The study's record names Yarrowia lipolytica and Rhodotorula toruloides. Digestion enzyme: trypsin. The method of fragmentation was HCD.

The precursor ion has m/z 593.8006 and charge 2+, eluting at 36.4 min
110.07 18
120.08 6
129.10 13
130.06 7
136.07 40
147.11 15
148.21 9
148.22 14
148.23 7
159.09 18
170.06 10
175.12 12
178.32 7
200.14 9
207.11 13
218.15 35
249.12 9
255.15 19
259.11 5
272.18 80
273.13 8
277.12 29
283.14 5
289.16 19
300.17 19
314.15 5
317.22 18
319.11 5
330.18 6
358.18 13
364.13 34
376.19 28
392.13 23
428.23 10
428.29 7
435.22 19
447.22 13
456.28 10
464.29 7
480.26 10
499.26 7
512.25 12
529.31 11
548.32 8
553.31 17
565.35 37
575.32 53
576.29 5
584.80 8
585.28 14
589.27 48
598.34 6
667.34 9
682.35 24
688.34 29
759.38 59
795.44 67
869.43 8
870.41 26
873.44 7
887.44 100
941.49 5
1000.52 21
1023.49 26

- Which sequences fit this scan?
  WIQAVGQDNR (high)

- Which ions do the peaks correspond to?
  175.12 -> y1 | 289.16 -> y2 | 589.27 -> y5 | 688.34 -> y6 | 759.38 -> y7 | 887.44 -> y8 | 1000.52 -> y9 | 300.17 -> b2 | 428.23 -> b3 | 499.26 -> b4 | 598.34 -> b5 | 869.43 -> y8-H2O | 870.41 -> y8-NH3 | 435.22 -> y8-H2O 2+ | 272.18 -> a2 | 584.80 -> p-H2O 2+ | 585.28 -> p-NH3 2+ | 159.09 -> Imm-W

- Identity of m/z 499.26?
  The ion at m/z 499.26 is b4, corresponding to the first 4 residues (WIQA), charge 1+.